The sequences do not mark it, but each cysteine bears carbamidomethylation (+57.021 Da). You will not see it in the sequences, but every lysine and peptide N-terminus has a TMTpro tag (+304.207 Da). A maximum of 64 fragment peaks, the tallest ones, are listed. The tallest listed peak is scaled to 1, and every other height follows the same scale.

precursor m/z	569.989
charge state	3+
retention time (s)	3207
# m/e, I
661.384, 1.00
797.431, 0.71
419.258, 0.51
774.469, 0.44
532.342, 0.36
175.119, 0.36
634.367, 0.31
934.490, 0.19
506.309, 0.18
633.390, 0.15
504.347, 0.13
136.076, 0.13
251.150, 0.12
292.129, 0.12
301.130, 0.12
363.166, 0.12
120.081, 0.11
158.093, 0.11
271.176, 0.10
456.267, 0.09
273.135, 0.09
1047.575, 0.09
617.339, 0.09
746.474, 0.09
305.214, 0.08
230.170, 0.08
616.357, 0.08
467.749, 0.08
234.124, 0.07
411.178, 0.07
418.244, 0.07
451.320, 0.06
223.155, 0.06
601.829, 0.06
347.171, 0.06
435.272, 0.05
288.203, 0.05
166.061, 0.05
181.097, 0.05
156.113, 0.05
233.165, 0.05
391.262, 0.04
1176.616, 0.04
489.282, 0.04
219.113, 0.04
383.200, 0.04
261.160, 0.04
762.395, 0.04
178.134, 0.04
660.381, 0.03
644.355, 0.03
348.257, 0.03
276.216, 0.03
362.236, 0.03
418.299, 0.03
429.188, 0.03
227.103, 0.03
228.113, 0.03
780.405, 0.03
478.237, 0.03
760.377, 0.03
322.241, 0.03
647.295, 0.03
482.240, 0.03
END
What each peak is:
y1 +R	175.119
y2 +L	288.203
y3 +F	435.272
y4 +A	506.309
y5 +Q	634.367
y6 +Y	797.431
y7 +H	934.490
y7++	467.749
y8 +L	1047.575
y9 +E	1176.616
b1 +N	419.258
b2 +L	532.342
b3 +E	661.384
b4 +L	774.469
b5++ +H	456.267
b7++ +YQ	601.829
y1-NH3	158.093
y2-NH3	271.176
y3-NH3	418.244
y4-NH3	489.282
y5-NH3	617.339
y6-NH3	780.405
b3-NH3	644.355
a1	391.262
a2	504.347
a3	633.390
a4	746.474
AF internal	219.113
LH-CO internal	223.155
FL-CO internal	233.165
LH internal	251.150
FL internal	261.160
HY-CO internal	273.135
YQ internal	292.129
HY internal	301.130
QAF internal	347.171
YQA internal	363.166
HYQ internal	429.188
imm(F)	120.081
imm(Y)	136.076
whole tag	305.214
Match: NLELHYQAFLR (very strong, 99%)
Formula: C73[13C]7H123N19[15N]2O20
Neutral mass: 1706.945 Da
Order not shown by the fragments: none

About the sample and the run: The sample derives from Rattus norvegicus. Recorded for this sample: material: whole brain. Digestion of the proteins employed trypsin. How were the spectra acquired? On Orbitrap Fusion, using HCD.